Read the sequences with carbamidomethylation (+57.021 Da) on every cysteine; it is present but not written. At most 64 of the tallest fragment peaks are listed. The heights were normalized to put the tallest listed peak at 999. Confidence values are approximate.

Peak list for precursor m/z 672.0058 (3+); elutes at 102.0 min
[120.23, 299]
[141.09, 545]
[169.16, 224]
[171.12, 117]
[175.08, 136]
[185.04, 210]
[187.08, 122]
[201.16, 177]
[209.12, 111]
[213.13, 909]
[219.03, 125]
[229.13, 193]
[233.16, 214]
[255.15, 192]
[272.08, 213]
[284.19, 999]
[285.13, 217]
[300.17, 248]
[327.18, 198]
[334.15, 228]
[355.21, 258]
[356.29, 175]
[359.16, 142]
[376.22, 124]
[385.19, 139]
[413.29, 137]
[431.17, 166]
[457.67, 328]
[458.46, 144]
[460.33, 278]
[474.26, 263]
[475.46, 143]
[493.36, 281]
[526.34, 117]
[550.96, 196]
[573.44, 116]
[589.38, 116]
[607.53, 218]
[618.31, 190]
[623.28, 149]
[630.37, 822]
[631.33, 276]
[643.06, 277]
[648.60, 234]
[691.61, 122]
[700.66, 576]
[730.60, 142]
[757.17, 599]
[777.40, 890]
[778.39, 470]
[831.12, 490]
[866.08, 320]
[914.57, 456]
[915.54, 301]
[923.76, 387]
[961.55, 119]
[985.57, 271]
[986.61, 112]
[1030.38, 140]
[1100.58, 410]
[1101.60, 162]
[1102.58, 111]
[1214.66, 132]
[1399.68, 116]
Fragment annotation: y1 +R = 175.08 | y2 +P = 272.08 | y3 +S = 359.16 | y4 +T = 460.33 | y5 +I = 573.44 | y6 +G = 630.37 | y7 +F = 777.40 | y8 +H = 914.57 | y9 +A = 985.57 | y9^2+ = 493.36 | y11^2+ +LD = 607.53 | y12^2+ +A = 643.06 | y13 +D = 1399.68 | y13^2+ = 700.66 | y14^2+ +L = 757.17 | y16^2+ +AF = 866.08 | y17^2+ +D = 923.76 | y18^3+ +P = 648.60 | b2 +AP = 169.16 | b3 +D = 284.19 | b4 +A = 355.21 | b9^2+ = 457.67 | y2-NH3 = 255.15 | a2 = 141.09 | a4 = 327.18 | a5 = 474.26 | y10^2+ or b11^2+ = 550.96 | y10 or b11 = 1100.58 | immonium F = 120.23 | y6 iso1 = 631.33 | y7 iso1 = 778.39 | y8 iso1 = 915.54 | y9 iso1 = 986.61
Candidates:
  APDAFLDALDAHFGITSPR (99%)
Chemical formula: C91H136N24O28; Precursor mass error: -0.0 ppm; Intensity explained: 66%; Observed mass: 2012.996 Da

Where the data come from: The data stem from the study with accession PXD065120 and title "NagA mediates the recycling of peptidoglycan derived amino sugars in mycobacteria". The biological source of the sample is Mycolicibacterium smegmatis. Sample conditions: material: whole cells; medium: Middlebrook 7H9; time: mid-exponential phase (OD600 0.8); genotype: nagA deletion mutant. Digestion protease: trypsin. Spectrometer: Orbitrap Fusion. MS2 resolution: low (0.5 m/z tolerance).